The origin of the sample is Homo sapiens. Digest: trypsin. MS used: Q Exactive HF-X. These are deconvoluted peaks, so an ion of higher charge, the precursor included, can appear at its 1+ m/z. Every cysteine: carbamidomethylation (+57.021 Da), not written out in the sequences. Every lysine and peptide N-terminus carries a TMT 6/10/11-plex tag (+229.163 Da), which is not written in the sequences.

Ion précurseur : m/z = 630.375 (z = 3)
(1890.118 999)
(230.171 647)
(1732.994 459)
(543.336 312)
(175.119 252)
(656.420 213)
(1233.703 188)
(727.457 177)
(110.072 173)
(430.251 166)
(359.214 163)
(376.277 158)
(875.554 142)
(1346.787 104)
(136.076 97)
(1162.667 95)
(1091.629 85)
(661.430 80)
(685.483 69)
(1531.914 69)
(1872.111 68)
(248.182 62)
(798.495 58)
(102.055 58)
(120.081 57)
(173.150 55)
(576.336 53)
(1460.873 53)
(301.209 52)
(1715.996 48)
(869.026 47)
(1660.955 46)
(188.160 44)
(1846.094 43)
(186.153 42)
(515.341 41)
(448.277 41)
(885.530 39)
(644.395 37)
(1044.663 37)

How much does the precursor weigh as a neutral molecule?
A neutral mass of 1888.103 Da follows from (m/z − 1.00728) × 3.

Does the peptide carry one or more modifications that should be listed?
No, nothing to report.

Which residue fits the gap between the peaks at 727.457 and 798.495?
The step is 71.038; alanine (A) has residue mass 71.037 and matches it.

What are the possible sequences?
EALIAASETLKER - high

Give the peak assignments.
immonium E 102.06, y1 175.12, whole tag 230.17, b1 359.21, b2 430.25, a3 515.34, b3 543.34, y3-NH3 644.40, b4 656.42, b5 727.46, b6 798.50, y5 875.55, b7 885.53, y7 1091.63, y8 1162.67, y9 1233.70, y10 1346.79

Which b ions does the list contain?
b1, b2, b3, b4, b5, b6 and b7.